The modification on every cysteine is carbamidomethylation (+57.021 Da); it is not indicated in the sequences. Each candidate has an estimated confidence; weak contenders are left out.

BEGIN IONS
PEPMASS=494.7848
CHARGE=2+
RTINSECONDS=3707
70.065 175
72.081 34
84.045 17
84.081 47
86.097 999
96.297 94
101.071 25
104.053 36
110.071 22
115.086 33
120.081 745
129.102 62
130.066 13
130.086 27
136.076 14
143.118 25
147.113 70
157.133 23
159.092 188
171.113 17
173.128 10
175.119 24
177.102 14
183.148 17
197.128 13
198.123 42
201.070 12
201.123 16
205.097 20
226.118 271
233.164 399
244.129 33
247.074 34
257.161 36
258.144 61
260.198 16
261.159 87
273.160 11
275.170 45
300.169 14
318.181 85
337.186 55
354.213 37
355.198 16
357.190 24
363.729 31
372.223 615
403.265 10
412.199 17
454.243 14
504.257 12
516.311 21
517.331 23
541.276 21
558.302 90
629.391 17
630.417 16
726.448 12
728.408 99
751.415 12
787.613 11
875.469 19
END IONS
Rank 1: LFGLWPQK (99%)
Mods: none
Formula: C50H73N11O10
Theoretical neutral mass: 987.5542 Da
Precursor error: +0.9 ppm
Explained intensity: 87%
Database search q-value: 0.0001
Neutral mass: 987.555 Da
Interpreted peaks: Imm-P (70.065), Imm-Q-NH3 (84.045), Imm-K-NH3 (84.081), Imm-L/I (86.097), Imm-Q (101.071), Imm-F (120.081), y1-H2O (129.102), y1-NH3 (130.086), int(GL-CO) (143.118), y1 (147.113), Imm-W (159.092), int(GL) (171.113), int(FG-CO) (177.102), int(PQ-CO) (198.123), int(FG) (205.097), int(PQ) (226.118), a2 (233.164), y2-H2O (257.161), y2-NH3 (258.144), b2 (261.159), y2 (275.170), b3-H2O (300.169), b3 (318.181), y3-H2O (354.213), y3-NH3 (355.198), int(GLW) (357.190), y3 (372.223), int(WPQ) (412.199), int(GLWP) (454.243), int(FGLW) (504.257), y4-NH3 (541.276), y4 (558.302), y6 (728.408), y7 (875.469)

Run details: The origin of the sample is Escherichia coli. The protein sample was treated with trypsin for digestion. Instrument = Q Exactive; fragmentation = HCD.